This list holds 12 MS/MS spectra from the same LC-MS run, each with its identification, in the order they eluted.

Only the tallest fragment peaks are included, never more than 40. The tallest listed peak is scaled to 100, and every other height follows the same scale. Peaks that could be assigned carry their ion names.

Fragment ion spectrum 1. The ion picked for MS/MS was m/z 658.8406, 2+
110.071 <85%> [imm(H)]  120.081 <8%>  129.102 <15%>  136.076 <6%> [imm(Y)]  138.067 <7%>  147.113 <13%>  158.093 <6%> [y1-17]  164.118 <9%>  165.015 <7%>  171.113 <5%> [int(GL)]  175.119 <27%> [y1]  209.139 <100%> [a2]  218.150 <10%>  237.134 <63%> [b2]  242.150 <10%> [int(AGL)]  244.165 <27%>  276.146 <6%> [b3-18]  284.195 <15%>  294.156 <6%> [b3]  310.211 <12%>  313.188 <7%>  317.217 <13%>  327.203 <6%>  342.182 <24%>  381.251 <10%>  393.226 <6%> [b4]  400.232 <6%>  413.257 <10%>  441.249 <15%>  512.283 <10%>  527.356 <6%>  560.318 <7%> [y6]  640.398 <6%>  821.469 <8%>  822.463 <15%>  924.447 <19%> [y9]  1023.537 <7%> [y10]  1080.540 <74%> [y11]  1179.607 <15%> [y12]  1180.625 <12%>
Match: HVGVSNYGSAGLR
Estimated probability: 99%
Error: +2.5 ppm | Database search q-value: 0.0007 | Residues whose order the peaks leave open: S5-Y7, G8-L12

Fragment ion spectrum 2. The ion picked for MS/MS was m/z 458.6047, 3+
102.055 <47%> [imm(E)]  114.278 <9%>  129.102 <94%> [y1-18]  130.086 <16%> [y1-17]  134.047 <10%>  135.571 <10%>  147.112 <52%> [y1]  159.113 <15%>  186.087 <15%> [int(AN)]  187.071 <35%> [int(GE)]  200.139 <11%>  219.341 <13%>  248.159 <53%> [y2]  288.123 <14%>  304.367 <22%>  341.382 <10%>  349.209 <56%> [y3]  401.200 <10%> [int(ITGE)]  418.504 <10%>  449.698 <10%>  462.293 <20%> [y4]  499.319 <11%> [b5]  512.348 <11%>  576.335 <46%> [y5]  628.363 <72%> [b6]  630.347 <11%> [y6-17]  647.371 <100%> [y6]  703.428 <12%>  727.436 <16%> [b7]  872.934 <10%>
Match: KVITGEVANLTTK
Estimated probability: 99%
Error: -0.2 ppm | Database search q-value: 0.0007 | Residues whose order the peaks leave open: K1-G5

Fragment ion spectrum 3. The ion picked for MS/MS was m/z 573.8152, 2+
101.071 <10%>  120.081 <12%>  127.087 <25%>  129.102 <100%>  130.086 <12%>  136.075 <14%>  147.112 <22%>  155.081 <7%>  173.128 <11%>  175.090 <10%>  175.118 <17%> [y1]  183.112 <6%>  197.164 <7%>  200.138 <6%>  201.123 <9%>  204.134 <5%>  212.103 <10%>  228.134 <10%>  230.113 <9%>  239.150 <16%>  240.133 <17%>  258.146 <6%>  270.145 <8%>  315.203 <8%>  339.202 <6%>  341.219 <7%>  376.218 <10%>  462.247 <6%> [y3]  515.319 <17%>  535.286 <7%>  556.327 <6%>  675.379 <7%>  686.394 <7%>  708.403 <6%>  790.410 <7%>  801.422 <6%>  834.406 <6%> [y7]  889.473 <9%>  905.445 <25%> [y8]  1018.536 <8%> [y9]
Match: KIAASVDWTR
Estimated probability: 90%
Error: -3.0 ppm | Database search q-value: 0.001 | Residues whose order the peaks leave open: A4-D7, W8-T9

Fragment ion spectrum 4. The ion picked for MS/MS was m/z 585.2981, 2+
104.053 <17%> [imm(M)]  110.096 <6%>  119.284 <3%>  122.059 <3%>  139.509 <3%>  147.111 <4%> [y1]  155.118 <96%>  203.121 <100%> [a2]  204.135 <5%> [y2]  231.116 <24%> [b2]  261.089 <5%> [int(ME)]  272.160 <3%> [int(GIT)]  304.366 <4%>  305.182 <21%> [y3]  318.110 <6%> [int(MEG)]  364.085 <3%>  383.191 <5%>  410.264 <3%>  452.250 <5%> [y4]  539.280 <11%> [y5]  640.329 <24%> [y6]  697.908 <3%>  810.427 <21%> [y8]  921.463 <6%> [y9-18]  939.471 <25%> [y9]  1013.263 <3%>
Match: VMEGITSFTGK
Estimated probability: 99%
Error: +1.6 ppm | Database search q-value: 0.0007 | Residues whose order the peaks leave open: V1-M2, G4-I5

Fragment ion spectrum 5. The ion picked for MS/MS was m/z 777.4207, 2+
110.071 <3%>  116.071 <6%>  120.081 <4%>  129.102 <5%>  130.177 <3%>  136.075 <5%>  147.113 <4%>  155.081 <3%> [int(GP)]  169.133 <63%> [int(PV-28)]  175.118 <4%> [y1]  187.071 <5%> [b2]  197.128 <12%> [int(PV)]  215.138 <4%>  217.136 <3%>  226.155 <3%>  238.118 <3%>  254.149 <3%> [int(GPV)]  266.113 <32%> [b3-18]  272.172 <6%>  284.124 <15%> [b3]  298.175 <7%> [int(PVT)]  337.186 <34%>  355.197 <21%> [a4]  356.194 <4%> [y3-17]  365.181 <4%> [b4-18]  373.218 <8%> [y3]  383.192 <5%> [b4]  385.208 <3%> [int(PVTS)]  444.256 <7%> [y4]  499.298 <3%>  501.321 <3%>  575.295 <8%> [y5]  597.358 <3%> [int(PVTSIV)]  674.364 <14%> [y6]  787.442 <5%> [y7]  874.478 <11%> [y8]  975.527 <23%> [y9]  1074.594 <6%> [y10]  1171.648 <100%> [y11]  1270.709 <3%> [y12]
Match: EGPVPVTSIVMAPTR
Estimated probability: 99%
Error: -0.9 ppm | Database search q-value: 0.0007 | Residues whose order the peaks leave open: E1-G2, P13-T14

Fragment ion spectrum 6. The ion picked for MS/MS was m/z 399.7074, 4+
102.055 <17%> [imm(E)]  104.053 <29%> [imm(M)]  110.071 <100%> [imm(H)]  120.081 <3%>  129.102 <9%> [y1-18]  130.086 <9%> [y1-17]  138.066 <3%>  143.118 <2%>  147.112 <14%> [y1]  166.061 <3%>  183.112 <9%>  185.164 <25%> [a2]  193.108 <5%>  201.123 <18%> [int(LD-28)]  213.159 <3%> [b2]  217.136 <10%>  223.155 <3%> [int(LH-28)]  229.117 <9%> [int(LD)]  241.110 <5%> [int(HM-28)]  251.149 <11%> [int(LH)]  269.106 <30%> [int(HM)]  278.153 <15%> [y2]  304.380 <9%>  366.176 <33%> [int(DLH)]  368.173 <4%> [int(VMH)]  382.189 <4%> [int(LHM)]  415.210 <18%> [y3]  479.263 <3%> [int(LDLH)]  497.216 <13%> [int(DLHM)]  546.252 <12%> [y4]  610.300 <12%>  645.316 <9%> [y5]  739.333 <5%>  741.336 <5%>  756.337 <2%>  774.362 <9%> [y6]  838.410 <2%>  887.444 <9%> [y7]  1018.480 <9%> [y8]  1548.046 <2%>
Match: VLDLHMIEVMHMK
Estimated probability: 99%
Error: -1.8 ppm | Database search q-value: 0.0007 | Residues whose order the peaks leave open: V1-L2, D3-H5

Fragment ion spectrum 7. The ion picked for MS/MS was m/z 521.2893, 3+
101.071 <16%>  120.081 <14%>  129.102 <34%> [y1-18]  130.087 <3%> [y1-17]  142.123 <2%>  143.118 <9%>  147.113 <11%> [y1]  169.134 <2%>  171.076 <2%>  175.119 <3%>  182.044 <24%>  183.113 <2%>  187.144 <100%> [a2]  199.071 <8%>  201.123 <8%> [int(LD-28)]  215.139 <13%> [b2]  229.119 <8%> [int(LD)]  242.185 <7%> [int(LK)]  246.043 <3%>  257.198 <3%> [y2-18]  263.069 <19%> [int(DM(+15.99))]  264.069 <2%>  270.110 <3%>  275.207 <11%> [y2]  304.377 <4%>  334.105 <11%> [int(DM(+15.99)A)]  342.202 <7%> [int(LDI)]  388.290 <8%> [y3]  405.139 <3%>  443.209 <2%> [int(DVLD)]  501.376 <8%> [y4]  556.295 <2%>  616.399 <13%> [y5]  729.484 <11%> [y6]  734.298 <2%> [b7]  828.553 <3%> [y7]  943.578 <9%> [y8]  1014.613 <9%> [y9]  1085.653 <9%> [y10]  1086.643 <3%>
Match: TLDM(+15.99)AADVLDILKK
Estimated probability: 99%
Error: +1.8 ppm | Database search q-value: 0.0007 | Residues whose order the peaks leave open: T1-L2, D3-M4

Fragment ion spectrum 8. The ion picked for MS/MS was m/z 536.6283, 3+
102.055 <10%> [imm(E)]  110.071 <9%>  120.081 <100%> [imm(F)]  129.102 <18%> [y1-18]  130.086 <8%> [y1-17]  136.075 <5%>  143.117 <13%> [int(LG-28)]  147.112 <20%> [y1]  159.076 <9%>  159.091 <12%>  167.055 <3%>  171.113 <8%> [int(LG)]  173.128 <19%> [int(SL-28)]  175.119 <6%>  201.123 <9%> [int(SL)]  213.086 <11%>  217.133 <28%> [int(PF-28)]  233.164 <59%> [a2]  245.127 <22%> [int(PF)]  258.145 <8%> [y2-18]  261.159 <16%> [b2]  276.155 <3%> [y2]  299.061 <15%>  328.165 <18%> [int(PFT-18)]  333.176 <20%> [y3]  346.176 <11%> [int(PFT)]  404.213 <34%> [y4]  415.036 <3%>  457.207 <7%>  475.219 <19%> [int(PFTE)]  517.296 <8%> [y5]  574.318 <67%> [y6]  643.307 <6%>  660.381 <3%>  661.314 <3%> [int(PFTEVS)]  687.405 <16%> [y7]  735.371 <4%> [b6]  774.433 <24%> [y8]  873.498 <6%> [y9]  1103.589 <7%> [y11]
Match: FLPFTEVSLGIAGEK
Estimated probability: 99%
Error: +1.5 ppm | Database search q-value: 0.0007 | Residues whose order the peaks leave open: F1-L2, P3-F4, T5-E6

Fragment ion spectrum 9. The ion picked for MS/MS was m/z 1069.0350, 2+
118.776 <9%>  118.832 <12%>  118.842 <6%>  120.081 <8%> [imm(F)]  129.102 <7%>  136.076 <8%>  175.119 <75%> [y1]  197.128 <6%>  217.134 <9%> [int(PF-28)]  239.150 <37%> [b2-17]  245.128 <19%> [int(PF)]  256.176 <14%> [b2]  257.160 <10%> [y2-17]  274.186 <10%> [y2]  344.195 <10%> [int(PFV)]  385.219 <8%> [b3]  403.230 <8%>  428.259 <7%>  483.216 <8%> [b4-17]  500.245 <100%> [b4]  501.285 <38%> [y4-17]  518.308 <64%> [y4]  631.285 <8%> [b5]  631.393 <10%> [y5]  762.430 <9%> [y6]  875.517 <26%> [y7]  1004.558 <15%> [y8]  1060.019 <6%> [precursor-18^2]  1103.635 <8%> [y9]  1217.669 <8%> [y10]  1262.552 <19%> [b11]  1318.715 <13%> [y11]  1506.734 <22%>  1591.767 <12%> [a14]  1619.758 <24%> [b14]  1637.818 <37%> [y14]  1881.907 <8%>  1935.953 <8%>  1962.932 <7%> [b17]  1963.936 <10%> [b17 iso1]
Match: VREDMGMTNVELMIPFVR
Estimated probability: 99%
Error: +1.2 ppm | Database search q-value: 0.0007 | Residues whose order the peaks leave open: V1-R2, G6-M7, P15-F16

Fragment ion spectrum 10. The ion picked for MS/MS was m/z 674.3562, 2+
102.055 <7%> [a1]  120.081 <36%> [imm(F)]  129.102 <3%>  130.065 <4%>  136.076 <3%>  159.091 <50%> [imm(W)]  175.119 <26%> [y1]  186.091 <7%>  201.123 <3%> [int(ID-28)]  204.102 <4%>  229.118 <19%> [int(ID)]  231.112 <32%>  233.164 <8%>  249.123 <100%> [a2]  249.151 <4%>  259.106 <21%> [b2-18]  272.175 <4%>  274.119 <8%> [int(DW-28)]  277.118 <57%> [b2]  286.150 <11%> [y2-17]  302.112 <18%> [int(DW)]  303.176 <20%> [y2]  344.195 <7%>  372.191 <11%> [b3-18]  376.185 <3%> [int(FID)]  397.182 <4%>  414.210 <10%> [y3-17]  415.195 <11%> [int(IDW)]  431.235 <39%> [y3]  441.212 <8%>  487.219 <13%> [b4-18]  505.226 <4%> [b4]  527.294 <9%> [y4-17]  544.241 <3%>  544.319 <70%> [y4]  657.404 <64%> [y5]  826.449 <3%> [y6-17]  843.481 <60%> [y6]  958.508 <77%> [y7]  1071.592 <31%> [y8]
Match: EFIDWLLQQR
Estimated probability: 99%
Error: -0.3 ppm | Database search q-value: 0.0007 | Residues whose order the peaks leave open: E1-F2

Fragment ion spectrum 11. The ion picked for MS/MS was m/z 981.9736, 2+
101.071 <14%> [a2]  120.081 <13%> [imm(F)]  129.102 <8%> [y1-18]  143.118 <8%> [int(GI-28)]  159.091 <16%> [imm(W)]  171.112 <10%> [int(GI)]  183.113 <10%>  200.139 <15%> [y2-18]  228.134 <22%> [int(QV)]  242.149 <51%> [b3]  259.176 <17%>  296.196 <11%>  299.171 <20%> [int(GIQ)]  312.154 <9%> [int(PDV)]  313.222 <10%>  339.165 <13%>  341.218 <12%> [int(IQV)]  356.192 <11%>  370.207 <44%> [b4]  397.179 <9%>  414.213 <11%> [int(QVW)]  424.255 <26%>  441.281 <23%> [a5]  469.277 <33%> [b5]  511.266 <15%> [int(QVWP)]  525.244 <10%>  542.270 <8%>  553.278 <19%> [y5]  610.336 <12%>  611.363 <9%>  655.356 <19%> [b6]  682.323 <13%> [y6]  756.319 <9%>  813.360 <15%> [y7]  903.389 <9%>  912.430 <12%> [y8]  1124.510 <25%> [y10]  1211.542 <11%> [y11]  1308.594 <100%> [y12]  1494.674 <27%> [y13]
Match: AGIQVWPSPDVMEFMGAK
Estimated probability: 99%
Error: -2.7 ppm | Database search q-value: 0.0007 | Residues whose order the peaks leave open: A1-I3, P9-D10, F14-K18

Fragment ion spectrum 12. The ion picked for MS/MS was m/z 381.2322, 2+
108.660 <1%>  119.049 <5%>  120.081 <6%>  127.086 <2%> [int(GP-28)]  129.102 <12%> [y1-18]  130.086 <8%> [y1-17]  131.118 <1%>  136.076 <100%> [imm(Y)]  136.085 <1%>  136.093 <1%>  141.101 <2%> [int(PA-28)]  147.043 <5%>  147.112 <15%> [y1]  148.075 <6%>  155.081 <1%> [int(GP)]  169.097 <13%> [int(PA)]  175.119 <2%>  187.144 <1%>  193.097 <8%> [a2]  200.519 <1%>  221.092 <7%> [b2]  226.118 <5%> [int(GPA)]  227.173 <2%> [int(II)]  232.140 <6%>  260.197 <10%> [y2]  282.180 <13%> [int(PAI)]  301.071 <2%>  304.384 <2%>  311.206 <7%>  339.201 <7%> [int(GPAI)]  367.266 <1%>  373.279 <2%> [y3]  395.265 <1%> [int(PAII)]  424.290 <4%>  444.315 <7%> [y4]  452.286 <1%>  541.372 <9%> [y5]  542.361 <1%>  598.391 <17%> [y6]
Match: YGPAIIK
Estimated probability: 99%
Error: +2.0 ppm | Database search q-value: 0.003 | Residues whose order the peaks leave open: none

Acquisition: The sample under study is from Prorocentrum donghaiense. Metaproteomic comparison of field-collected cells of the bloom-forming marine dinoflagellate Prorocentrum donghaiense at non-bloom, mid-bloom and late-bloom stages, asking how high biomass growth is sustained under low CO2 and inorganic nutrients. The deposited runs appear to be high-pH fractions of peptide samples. Experimental condition: material: cells (field phytoplankton); setting: coastal sea, dinoflagellate bloom area; extract: tryptic peptides, high-pH reversed-phase fraction. Digestion enzyme: trypsin. Fragmentation was carried out by HCD, with Q Exactive HF as the instrument.